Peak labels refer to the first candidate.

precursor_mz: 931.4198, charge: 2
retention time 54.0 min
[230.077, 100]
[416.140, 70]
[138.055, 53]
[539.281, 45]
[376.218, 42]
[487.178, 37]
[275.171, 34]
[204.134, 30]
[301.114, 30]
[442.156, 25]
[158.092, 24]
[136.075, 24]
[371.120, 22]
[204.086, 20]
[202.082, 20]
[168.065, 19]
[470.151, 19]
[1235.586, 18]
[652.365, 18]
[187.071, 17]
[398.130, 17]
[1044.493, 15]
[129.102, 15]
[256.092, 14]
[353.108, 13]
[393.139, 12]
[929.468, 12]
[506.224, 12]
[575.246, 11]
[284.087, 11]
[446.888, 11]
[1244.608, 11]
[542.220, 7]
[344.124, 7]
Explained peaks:
ion	m/z
y2	204.134
y3	275.171
y4	376.218
y5	539.281
y6	652.365
y9	929.468
y10	1044.493
y12	1244.608
b2	230.077
b3	301.114
b4	416.140
b5	487.178
y1-H2O	129.102
b4-H2O	398.130
a2	202.082
int(DA)	187.071
int(DGGY)	393.139
imm(Y)	136.075
Possible identities:
1. [Carbamidomethyl]-GDADAMSLDGGYIYTAGK (65%)
2. GD[Carbamidomethyl]ADAMSLDGGYIYTAGK (5%)
Observed mass: 1860.825 Da

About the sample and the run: This sample is of Mus musculus origin. The study used heparin affinity proteomics to identify heparin-binding proteins in pancreas and plasma of normal mice and mice with caerulein-induced acute pancreatitis. This dataset covers the heparin-bound fraction of plasma from normal mice and mice with acute pancreatitis. Experimental condition: strain: CD1; material: plasma; extract: heparin-bound fraction; health: normal pancreas. Protein cleavage by trypsin. The instrument used was Q Exactive.